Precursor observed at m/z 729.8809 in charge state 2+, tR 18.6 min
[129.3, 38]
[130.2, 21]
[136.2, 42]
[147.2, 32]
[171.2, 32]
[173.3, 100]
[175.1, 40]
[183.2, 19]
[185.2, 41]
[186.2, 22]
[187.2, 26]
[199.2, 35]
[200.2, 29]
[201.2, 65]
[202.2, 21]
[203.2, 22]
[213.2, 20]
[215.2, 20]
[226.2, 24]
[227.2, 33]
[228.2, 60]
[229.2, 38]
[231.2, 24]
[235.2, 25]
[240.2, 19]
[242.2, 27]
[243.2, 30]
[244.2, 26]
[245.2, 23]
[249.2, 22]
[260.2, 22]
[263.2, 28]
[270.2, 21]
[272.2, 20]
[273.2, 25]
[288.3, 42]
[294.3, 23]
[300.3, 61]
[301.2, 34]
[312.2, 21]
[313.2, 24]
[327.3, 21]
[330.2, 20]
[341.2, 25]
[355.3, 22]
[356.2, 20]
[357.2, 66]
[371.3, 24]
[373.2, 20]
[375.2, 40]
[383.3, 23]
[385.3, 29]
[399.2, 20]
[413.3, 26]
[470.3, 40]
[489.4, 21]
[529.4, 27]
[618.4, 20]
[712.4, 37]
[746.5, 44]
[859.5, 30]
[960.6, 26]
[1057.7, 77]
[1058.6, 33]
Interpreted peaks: 175.1 [y1 +R] | 489.4 [y4 +SNI] | 618.4 [y5 +E] | 746.5 [y6 +Q] | 859.5 [y7 +L] | 960.6 [y8 +T] | 1057.7 [y9 +P] | 529.4 [y9++] | 201.2 [b2 +SI] | 183.2 [b2-H2O] | 270.2 [b3-H2O] | 173.3 [a2] | 260.2 [a3] | 288.3 [y2 or b3] | 385.3 [b4-NH3 or y3-NH3] | 1058.6 [y9 M+1]
Sequences that fit: {"SISNPTLQESNIR": "99%"}
Molecular formula: C60H103N19O23
Calculated monoisotopic mass: 1457.7474 Da
Precursor error: -0.1 ppm
Bonds covered: 8 of 12
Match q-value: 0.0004
Protein match: Fumarylacetoacetase (LOC552210, A0A7M7SRL6)
Residues: 91-103
Measured neutral mass: 1457.747 Da
Cleavage: one end was not made by the enzyme

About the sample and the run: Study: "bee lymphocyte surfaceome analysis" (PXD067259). The origin of the sample is Apis mellifera. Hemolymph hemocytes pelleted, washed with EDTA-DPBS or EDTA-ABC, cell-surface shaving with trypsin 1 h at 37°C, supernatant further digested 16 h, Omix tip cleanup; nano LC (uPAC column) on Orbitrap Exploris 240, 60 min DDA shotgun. Sample conditions: material: hemocytes; extract: cell-surface tryptic shaving peptides. The proteins had been digested by trypsin. Which instrument and fragmentation? Orbitrap Exploris 240 and HCD. Fragments were measured at unit resolution, so match them within 0.5 m/z.